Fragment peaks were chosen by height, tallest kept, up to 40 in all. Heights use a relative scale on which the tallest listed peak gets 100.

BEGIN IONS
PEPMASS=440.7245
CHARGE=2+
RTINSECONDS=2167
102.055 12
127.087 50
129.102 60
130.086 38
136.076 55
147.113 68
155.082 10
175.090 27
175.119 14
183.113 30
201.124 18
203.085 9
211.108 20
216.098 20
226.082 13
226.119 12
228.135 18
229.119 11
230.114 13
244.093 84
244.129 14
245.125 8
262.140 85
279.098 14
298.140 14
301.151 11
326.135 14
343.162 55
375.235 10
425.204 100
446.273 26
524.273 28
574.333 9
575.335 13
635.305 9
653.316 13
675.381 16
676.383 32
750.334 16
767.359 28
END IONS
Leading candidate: INEVYDK
Match confidence: very high, 99%
Other contenders: n/a
Modified residues: none | Chemical formula: C39H61N9O14 | Theoretical neutral mass: 879.4338 Da | Mass error: +0.7 ppm | Bond coverage: 6 of 6 | Stretches of unproven order: none
Fragment ions:
m/z 147.113: y1 +K
m/z 262.140: y2 +D
m/z 425.204: y3 +Y
m/z 524.273: y4 +V
m/z 653.316: y5 +E
m/z 767.359: y6 +N
m/z 228.135: b2 +IN
m/z 129.102: y1-H2O
m/z 130.086: y1-NH3
m/z 244.129: y2-H2O
m/z 635.305: y5-H2O
m/z 750.334: y6-NH3
m/z 211.108: b2-NH3
m/z 201.124: int EV-CO
m/z 216.098: int NE-CO
m/z 226.082: int NE-H2O
m/z 229.119: int EV
m/z 244.093: int NE
m/z 279.098: int YD
m/z 343.162: int NEV
m/z 102.055: immonium E
m/z 136.076: immonium Y
Further peaks fit a co-eluting peptide: AMTQAISR [z=2] - y1 175.119, b2 203.085, y3 375.235, y4 446.273, y5 574.333, y6 675.381

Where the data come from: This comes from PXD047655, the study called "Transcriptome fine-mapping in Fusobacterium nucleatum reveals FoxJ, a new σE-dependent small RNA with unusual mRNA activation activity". Derived from Fusobacterium nucleatum subsp. nucleatum ATCC 23726. Experimental condition: strain: ATCC 23726; material: cells; genome: NZ_CP028109.1. For digestion, trypsin was used. Mass spectrometer: Orbitrap Fusion. Fragmentation method: HCD.